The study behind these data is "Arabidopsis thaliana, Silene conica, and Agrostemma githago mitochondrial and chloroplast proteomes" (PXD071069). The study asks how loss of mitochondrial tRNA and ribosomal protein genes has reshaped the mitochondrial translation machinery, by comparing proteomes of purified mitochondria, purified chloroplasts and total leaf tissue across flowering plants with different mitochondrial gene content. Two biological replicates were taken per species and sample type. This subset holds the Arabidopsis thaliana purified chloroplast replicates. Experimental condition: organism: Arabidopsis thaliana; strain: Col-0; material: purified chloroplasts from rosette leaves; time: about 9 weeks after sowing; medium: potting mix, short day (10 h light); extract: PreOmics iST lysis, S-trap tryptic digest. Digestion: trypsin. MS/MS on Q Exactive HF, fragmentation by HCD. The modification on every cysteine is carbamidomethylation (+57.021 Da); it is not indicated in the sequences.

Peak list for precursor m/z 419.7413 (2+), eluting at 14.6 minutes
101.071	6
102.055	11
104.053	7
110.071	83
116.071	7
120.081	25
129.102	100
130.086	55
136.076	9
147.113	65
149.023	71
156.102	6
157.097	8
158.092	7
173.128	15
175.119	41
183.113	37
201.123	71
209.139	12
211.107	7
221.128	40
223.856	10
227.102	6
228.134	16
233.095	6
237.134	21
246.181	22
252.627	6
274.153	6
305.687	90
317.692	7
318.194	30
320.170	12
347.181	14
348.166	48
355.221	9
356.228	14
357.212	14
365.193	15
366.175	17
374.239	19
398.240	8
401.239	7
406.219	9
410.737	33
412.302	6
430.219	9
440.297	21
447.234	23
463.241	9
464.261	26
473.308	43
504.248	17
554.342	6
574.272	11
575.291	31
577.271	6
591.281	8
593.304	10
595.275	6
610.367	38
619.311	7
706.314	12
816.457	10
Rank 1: EVHVQVK
Posterior probability: 99%
Modified residues: none | Matched intensity: 63% | Bonds covered: 6 of 6 | Order not fixed by the main ion series: none
Annotated peaks:
101.071	imm Q
102.055	a1
110.071	imm H
129.102	y1-H2O
130.086	y1-NH3
147.113	y1
201.123	a2
209.139	int VH-CO
211.107	b2-H2O
228.134	int VQ
237.134	int VH
246.181	y2
305.687	y5 2+
348.166	b3-H2O
355.221	y6 2+
356.228	y3-H2O
357.212	y3-NH3
365.193	int HVQ
366.175	b3
374.239	y3
410.737	parent-H2O 2+
447.234	b4-H2O
464.261	int VHVQ
473.308	y4
575.291	b5-H2O
593.304	b5
610.367	y5